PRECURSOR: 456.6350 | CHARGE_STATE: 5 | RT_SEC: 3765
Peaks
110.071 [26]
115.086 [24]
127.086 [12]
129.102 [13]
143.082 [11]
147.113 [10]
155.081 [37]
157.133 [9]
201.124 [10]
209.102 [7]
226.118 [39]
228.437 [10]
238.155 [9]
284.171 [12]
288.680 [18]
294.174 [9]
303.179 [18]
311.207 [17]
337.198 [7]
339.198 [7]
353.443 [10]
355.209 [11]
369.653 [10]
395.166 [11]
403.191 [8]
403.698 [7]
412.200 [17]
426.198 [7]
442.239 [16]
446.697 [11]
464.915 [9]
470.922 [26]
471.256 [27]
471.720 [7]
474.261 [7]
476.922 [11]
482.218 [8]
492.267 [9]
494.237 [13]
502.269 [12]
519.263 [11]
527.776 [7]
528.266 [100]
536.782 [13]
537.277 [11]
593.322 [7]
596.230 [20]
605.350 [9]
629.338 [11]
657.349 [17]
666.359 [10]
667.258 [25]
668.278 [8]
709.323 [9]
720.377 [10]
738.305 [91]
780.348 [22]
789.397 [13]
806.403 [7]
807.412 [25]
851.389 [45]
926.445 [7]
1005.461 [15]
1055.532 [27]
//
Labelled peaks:
- y1 +K, 147.113
- y2 +H, 284.171
- y3 +A, 355.209
- y4 +H, 492.267
- y5 +L, 605.350
- y5^2+, 303.179
- y6 +D, 720.377
- y7 +S, 807.412
- y9^2+ +T[-18.0106]L, 502.269
- y13^2+, 666.359
- y14^3+ +P, 476.922
- b2 +AA, 143.082
- b4 +DH, 395.166
- b5 +V, 494.237
- b7 +ED, 738.305
- b7^2+, 369.653
- b8 +L, 851.389
- b8^2+, 426.198
- b10 +PG, 1005.461
- y1-H2O, 129.102
- y3-H2O, 337.198
- y7-H2O, 789.397
- y10-H2O^2+, 536.782
- y10-NH3^2+, 537.277
- y11-H2O^2+, 593.322
- y12-NH3^2+, 629.338
- y13-H2O^2+, 657.349
- a2, 115.086
- int PG-CO, 127.086
- int PG, 155.081
- int LS, 201.124
- int HA, 209.102
- int PGA, 226.118
- imm. H, 110.071
Interpretation: AADHVEDLPGALST[-18.0106]LSDLHAHK
How sure: more likely than not
Runners-up: AADHVEDLPGALSTLS[-18.0106]DLHAHK, less likely
Precursor neutral mass: 2278.139 Da

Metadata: The sample was sourced from Rattus norvegicus. Conditions of this sample: material: decellularized polycaprolactone fiber reinforced biotube. The protease used was trypsin. Which instrument and fragmentation? Orbitrap Fusion and HCD.